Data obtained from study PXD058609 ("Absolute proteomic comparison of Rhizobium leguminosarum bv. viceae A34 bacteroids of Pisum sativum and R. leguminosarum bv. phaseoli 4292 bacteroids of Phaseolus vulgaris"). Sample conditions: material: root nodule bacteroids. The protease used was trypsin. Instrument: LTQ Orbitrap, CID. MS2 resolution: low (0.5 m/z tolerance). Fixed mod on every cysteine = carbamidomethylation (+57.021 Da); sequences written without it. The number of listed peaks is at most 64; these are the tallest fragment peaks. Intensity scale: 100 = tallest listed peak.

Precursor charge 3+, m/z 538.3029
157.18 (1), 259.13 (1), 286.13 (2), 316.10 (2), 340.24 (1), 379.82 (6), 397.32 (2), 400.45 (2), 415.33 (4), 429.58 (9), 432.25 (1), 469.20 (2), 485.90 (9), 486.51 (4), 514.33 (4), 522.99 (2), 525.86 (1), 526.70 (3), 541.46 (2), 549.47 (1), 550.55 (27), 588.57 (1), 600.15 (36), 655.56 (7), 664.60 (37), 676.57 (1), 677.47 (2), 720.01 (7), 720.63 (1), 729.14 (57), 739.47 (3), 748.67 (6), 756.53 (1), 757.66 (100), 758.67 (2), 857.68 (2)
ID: VGEEVEIVGIRPTSK - 0.99
Modified residues: none
Precursor error: +2.3 ppm
Backbone bonds with an ion: 8 of 14
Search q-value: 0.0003
From protein: Elongation factor Tu (tuf, A0A2Z4YBJ5)
Protein positions: 236-250
Organism: Rhizobium leguminosarum
Fragment ions: {"757.66": "y14²⁺", "729.14": "y13²⁺", "664.60": "y12²⁺", "600.15": "y11²⁺", "550.55": "y10²⁺", "429.58": "y8²⁺", "485.90": "y9²⁺", "655.56": "y12-H2O²⁺", "720.01": "y13-H2O²⁺", "748.67": "y14-H2O²⁺", "379.82": "y7²⁺", "514.33": "b5", "415.33": "b4", "400.45": "y11³⁺", "286.13": "b3", "541.46": "y10-H2O²⁺", "857.68": "y8", "756.53": "b7"}